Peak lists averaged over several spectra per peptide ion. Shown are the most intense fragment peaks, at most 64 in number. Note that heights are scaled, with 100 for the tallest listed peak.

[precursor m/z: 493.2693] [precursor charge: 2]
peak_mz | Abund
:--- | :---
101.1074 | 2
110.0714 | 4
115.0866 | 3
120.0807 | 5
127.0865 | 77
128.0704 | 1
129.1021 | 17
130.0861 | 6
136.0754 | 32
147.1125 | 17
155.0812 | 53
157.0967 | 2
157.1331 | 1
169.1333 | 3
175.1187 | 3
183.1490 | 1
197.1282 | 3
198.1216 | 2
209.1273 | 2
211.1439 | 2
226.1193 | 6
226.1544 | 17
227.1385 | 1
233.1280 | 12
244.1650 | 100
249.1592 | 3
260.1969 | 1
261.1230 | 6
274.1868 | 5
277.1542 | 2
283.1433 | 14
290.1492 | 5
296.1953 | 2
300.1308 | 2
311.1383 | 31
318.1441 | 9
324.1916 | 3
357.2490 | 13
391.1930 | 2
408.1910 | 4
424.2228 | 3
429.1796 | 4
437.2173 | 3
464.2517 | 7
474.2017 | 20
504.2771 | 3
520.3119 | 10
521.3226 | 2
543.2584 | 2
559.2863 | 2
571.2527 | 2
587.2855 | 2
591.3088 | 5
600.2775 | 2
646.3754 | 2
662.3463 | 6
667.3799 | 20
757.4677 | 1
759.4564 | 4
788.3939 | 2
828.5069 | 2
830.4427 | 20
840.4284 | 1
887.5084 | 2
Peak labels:
175.1187	y1+
391.1930	y3+
504.2771	y4+
591.3088	y5+
662.3463	y6+
324.1916	b3+
464.2517	b5-H2O+
197.1282	a2+
296.1953	a3+
Proposed sequence: E[Glu->pyro-Glu]LVASLSER
Probability correct: 90%
Calculated mass: 984.5240 Da | Protein: Uncharacterized protein YbeL (ybeL, P0AAT9) | Location: 10-18 | Organism: Escherichia coli | Stretches of unproven order: E1-V3, S7-E8

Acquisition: The sample analysed here came from Escherichia coli. Method used for fragmentation: HCD.